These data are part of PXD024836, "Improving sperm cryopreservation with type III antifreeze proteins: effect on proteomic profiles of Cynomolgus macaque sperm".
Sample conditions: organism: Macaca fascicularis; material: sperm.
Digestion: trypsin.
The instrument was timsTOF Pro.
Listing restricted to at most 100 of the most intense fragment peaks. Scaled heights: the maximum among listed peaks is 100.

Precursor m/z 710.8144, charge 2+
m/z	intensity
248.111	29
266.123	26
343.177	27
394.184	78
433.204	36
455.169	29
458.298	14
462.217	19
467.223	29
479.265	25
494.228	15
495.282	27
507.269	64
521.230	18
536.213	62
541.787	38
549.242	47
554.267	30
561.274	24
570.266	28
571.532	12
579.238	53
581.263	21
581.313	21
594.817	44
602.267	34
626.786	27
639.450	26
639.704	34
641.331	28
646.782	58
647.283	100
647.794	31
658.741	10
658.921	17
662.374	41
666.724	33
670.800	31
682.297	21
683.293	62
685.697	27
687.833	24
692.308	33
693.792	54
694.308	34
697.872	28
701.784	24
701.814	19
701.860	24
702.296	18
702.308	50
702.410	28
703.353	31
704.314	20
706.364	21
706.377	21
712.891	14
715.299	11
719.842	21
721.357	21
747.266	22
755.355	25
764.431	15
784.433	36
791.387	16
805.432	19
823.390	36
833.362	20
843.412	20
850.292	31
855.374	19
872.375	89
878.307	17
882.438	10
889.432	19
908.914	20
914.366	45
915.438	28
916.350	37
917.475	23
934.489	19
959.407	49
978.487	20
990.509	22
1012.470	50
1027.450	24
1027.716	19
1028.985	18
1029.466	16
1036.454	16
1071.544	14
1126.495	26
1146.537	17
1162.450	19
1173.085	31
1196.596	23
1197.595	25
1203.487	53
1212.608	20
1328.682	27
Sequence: GAHQLDSYSEDAK
Confidence: almost certain
Lower-ranked matches: nothing close
PTMs: none | Elemental formula: C59H89N17O24 | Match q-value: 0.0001 | Observed mass: 1419.614 Da | Residues whose order the peaks leave open: D6-Y8, E10-D11, A12-K13
Fragment matches: b3-H2O 248.111, b3 266.123, b4 394.184, y4 462.217, int(HQLD) 494.228, b5 507.269, b10-NH3++ 536.213, y5 549.242, y11++ 646.782, y12++ 682.297, b7-NH3 692.308, y6-H2O 694.308, p-H2O++ 701.814, p-NH3++ 702.308, b8-NH3 855.374, b8 872.375, y8 914.366, b9 959.407, y9 1027.450, b11 1203.487